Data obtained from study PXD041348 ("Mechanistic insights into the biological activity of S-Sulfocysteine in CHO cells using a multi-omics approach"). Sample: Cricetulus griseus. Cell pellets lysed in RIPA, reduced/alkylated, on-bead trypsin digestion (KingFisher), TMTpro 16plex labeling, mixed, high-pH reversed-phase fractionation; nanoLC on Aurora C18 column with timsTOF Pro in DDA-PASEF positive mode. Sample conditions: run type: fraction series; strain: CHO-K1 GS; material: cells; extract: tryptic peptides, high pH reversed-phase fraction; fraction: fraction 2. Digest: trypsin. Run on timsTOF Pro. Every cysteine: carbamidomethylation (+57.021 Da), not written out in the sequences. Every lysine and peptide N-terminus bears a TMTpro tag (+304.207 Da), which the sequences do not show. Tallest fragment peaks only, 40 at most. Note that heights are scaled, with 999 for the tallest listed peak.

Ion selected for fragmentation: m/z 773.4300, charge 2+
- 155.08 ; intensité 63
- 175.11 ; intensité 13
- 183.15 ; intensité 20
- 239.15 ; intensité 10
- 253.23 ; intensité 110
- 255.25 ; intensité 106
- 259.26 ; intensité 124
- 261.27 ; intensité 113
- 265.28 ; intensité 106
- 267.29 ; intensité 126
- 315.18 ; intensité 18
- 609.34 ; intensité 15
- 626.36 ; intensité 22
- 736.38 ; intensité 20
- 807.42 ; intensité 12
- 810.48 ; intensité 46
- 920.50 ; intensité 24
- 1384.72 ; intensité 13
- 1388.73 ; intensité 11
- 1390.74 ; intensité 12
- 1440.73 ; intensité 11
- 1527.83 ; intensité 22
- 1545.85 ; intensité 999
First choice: SSAADALPGPISR
Chance of being right: 90%
PTMs: only the fixed ones
Elemental formula: C60[13C]7H113N17[15N]2O22
Monoisotopic mass: 1544.8483 Da
Precursor mass error: -1.9 ppm
From protein: Nuclear receptor coactivator 5 (Ncoa5, G3H8U6)
Observed mass: 1544.845 Da
Identified fragments: y(6)-17 = 609.34, y(6) = 626.36, b(5) = 736.38, b(6) = 807.42, y(8) = 810.48, b(7) = 920.50, prec = 1545.85